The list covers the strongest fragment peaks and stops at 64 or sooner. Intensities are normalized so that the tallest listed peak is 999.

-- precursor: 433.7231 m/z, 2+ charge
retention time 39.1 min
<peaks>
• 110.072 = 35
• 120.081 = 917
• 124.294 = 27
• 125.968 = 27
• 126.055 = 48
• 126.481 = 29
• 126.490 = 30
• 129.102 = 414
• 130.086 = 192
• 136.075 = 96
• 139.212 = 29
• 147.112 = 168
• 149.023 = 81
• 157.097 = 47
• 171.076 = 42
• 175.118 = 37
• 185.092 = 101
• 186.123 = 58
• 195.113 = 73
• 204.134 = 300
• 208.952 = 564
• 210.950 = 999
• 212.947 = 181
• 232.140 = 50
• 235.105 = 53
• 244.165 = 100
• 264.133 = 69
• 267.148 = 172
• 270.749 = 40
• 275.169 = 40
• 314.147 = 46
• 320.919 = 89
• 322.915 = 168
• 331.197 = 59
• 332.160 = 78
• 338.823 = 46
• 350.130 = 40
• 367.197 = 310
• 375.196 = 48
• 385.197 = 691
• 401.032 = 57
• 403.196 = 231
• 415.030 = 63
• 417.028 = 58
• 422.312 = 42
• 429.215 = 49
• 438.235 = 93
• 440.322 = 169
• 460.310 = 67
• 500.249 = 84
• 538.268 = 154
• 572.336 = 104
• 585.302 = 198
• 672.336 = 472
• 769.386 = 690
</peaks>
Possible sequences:
#1 PPSFAYGK, almost certain
Error: -2.0 ppm
Intensity explained: 59%
Bonds covered: 7 of 7
Species: Homo sapiens
Explained peaks:
* 120.081 = immonium F
* 129.102 = y1-H2O
* 130.086 = y1-NH3
* 136.075 = immonium Y
* 147.112 = y1
* 157.097 = int. PS-CO
* 185.092 = int. PS
* 186.123 = y2-H2O
* 195.113 = b2
* 204.134 = y2
* 235.105 = int. SF
* 264.133 = b3-H2O
* 314.147 = int. PSF-H2O
* 332.160 = int. PSF
* 367.197 = y3
* 385.197 = y7^2
* 403.196 = int. PSFA
* 429.215 = b4
* 438.235 = y4
* 500.249 = b5
* 585.302 = y5
* 672.336 = y6
* 769.386 = y7

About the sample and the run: Sample source (organism): Homo sapiens. Precursors were fragmented using HCD.